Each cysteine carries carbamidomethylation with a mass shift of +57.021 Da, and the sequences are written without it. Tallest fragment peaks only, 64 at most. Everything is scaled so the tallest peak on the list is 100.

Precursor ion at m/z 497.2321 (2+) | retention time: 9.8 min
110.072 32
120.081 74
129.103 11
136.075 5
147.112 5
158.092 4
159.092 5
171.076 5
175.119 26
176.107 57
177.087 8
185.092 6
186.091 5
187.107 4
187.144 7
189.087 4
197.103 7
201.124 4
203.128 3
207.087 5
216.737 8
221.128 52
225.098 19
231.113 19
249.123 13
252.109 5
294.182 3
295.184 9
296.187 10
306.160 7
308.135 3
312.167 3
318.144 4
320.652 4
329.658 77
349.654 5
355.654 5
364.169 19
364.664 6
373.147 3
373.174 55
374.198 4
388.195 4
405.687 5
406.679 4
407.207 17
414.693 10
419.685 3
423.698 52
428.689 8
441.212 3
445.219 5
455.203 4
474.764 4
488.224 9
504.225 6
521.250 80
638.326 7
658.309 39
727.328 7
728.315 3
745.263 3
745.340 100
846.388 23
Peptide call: FTSHNTMR (confident)
PTMs: none | Elemental formula: C41H64N14O13S | Precursor mass error: -0.2 ppm | Intensity explained: 78% | Bonds covered: 7 of 7 | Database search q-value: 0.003 | Measured neutral mass: 992.450 Da | Cleavage: one end was not made by the enzyme | Order taken from the database: none
Matched peaks: {"110.072": "imm H", "120.081": "imm F", "158.092": "y1-NH3", "171.076": "internal-TS-H2O", "175.119": "y1", "189.087": "internal-TS", "197.103": "internal-SH-CO", "207.087": "internal-SH-H2O", "221.128": "a2", "225.098": "internal-SH", "231.113": "b2-H2O", "249.123": "b2", "252.109": "internal-HN", "306.160": "y2", "318.144": "b3-H2O", "320.652": "y5-H2O 2+", "329.658": "y5 2+", "364.169": "y6-H2O 2+", "364.664": "y6-NH3 2+", "373.174": "y6 2+", "407.207": "y3", "414.693": "y7-H2O 2+", "423.698": "y7 2+", "455.203": "b4-H2O", "488.224": "parent-H2O 2+", "504.225": "y4-NH3", "521.250": "y4", "658.309": "y5", "727.328": "y6-H2O", "728.315": "y6-NH3", "745.340": "y6", "846.388": "y7"}

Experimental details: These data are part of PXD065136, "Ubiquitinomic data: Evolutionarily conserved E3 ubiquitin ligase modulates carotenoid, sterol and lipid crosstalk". Sample source (organism): Phaffia rhodozyma. Experimental condition: strain: CBS 6938; genotype: wild type; material: cells; time: 12 h culture; extract: K-ε-GG ubiquitin remnant peptide enrichment. Proteolysis was carried out with trypsin. Instrument: Q Exactive HF-X; fragmentation: HCD.